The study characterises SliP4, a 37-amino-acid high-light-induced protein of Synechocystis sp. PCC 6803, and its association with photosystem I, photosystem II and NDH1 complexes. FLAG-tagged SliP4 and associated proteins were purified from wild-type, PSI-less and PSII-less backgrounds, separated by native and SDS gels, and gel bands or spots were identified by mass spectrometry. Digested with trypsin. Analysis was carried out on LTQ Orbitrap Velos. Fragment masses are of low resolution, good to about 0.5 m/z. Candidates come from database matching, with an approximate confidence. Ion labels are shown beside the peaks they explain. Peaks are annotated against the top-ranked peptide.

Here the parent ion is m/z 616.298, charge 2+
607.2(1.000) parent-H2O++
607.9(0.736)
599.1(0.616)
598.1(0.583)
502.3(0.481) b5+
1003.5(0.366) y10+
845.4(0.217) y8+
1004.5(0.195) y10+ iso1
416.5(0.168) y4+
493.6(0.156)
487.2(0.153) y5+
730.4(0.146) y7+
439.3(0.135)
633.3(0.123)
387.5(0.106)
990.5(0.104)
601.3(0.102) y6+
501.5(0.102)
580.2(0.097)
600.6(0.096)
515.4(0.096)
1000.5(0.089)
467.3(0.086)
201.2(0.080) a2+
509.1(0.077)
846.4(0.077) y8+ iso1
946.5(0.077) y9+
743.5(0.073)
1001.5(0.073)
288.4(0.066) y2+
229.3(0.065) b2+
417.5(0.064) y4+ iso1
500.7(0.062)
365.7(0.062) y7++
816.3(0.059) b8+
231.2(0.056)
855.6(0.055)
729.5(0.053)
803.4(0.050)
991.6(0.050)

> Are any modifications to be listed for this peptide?
No, there is none to report.

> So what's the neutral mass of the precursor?
The expression (m/z − 1.00728) × 2 evaluates to 1230.581 Da.

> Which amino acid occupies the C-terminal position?
Residue: arginine (R).

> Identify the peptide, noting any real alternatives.
1) DIGTDENAGALR (confidence 99%)

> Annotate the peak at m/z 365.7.
Identity of m/z 365.7: y7++ - the last 7 residues (ENAGALR), charge 2+.